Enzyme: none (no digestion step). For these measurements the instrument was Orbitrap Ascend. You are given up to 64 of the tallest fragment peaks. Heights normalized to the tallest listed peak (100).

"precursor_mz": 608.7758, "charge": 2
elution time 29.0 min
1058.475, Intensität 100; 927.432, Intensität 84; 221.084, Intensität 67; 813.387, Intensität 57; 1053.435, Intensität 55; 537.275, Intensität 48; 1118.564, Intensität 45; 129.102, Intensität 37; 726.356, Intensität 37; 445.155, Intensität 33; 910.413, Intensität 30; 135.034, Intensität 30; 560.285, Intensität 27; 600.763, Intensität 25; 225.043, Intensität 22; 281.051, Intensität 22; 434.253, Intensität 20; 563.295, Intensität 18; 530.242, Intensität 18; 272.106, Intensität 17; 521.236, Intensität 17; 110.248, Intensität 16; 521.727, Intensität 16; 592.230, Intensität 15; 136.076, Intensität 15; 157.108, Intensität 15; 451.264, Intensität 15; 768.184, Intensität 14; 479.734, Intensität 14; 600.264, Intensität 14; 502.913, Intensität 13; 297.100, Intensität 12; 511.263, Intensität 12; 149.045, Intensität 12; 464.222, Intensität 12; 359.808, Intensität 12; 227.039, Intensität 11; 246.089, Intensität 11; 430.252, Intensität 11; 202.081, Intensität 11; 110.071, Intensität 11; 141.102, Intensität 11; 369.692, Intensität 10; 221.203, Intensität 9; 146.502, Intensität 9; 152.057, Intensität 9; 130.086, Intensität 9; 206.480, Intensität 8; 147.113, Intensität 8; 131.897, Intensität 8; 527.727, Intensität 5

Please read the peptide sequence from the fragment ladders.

At charge 2+, a precursor m/z of 608.7758 gives a neutral mass of 1215.537 Da.

Here is the y series, read from the C-terminus and starting from water plus a proton (19.018):
y1 147.113: +128.095 = K
y3 434.253: +287.140 = a gap that could be M + R, or T + W
y4 563.295: +129.042 = E
y5 726.356: +163.061 = Y
y6 813.387: +87.031 = S
y7 927.432: +114.045 = N
y8 1058.475: +131.043 = M
Last y -> MH+ (whole peptide): 158.07 = a gap that could be A + S, or G + T

Result: {158.07}MNSYE{287.140}K, incomplete where a mass is shown.

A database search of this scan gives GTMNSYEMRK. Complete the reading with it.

- GT: calculated 158.069, observed 158.07
- MR: calculated 287.142, observed 287.140
Peptide mass: 1215.538 Da (calculated).

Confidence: 99%
Assigned peaks: 129.102 -> y1-H2O, 130.086 -> y1-NH3, 136.076 -> imm. Y, 147.113 -> y1, 272.106 -> b3-H2O, 434.253 -> y3, 464.222 -> y7++, 521.236 -> y8-NH3++, 563.295 -> y4, 600.264 -> precursor-NH3++, 726.356 -> y5, 813.387 -> y6, 910.413 -> y7-NH3, 927.432 -> y7, 1058.475 -> y8